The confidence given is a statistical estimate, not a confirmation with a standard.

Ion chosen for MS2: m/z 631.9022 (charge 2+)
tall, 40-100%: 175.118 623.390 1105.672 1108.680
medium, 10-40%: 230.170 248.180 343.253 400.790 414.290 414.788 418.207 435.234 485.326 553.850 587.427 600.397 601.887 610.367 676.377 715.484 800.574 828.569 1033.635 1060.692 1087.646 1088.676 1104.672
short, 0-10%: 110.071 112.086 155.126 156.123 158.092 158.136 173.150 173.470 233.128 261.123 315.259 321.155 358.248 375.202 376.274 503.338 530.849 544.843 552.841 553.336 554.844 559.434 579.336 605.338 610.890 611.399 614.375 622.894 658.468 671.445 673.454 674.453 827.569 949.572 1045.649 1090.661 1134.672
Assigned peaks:
112.086  Imm-R-NH3
158.092  y1-NH3
175.118  y1
230.170  intact tag
321.155  y2-NH3
414.788  b4++
418.207  y3-NH3
435.234  y3
544.843  b6++
559.434  a1
587.427  b1
605.338  y5
622.894  precursor-H2O++
623.390  precursor-NH3++
658.468  b2
676.377  y6
715.484  b3
800.574  a4
828.569  b4
1060.692  a6
1088.676  b6
Peptide matches:
1) [TMT6plex]-K[TMT6plex]AGIPYR | probable, 95%
Modified residues: a TMT 6/10/11-plex tag on the N-terminus and a TMT 6/10/11-plex tag on K1 | Elemental formula: C53[13C]8H101N13[15N]2O13 | Precursor error: -1.1 ppm | Intensity explained: 43% | Bond coverage: 5 of 6 | Species: Chaetomium thermophilum | Precursor neutral mass: 1261.790 Da

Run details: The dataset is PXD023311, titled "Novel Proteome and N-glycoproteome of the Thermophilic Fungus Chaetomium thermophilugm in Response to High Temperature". The biological material was derived from Thermochaetoides thermophila. Conditions of this sample: strain: CGMCC 3.17990; material: mycelium; medium: CCM medium; time: 3 days growth; temperature: 30, 50 and 55 °C mixed in one TMT set; fraction: 18. Protein digestion was performed with trypsin. Instrument: Q Exactive Plus (fragmentation by HCD).